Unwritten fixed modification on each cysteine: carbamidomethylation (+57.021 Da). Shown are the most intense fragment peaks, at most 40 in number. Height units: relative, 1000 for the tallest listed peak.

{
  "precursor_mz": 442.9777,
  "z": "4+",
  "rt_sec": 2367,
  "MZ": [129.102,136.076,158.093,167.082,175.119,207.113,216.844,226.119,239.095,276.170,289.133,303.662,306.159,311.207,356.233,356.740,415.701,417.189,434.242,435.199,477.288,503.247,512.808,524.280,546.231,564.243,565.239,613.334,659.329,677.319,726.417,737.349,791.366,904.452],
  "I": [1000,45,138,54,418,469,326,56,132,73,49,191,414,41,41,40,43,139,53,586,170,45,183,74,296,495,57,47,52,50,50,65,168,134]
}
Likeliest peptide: SFKATSDKINIEEMR 99%
Monoisotopic mass: 1767.8825 Da
Error: -0.5 ppm
Matched intensity: 58%
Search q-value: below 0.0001
Protein match: Phospho-2-dehydro-3-deoxyheptonate aldolase (IGS65_009265, A0AAX1K3C3)
Precursor neutral mass: 1767.882 Da
Peak identities:
175.119 → y1 +R
306.159 → y2 +M
435.199 → y3 +E
564.243 → y4 +E
677.319 → y5 +I
791.366 → y6 +N
904.452 → y7 +I
434.242 → b4
737.349 → b7 +TSD
158.093 → y1-NH3
289.133 → y2-NH3
417.189 → y3-H2O
546.231 → y4-H2O
659.329 → y5-H2O
207.113 → a2
276.170 → internal FK

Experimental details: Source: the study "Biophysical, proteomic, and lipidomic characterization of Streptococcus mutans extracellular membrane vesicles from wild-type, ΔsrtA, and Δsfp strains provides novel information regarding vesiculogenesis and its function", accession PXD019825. The sample was taken from Streptococcus mutans serotype C. The sample: material: cytoplasmic membrane; medium: Terleckyj defined medium; genotype: wild type. The protein sample was treated with trypsin for digestion. The data come from Q Exactive HF.